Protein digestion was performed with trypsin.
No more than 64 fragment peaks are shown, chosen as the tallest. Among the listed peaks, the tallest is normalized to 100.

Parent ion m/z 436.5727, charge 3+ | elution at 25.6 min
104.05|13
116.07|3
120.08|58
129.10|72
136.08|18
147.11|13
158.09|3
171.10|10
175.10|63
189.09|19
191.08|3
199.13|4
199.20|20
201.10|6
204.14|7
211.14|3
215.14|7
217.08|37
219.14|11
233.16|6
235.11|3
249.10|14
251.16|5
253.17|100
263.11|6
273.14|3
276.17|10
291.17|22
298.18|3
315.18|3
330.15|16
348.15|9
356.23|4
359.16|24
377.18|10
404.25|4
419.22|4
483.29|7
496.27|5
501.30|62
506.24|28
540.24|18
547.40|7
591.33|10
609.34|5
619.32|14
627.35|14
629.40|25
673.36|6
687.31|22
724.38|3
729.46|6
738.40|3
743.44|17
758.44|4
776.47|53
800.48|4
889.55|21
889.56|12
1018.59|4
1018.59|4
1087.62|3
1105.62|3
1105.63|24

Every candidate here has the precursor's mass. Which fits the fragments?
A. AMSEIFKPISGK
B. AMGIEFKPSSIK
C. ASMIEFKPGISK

Candidate A.

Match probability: 99%
Peak assignments:
* 104.05 = imm(M)
* 120.08 = imm(F)
* 129.10 = y1-18
* 147.11 = y1
* 251.16 = y5^2
* 291.17 = y3
* 298.18 = int(PIS)
* 404.25 = y4
* 483.29 = y5-18
* 501.30 = y5
* 629.40 = y6
* 776.47 = y7
* 889.55 = y8
* 1018.59 = y9
* 1087.62 = y10-18
* 1105.63 = y10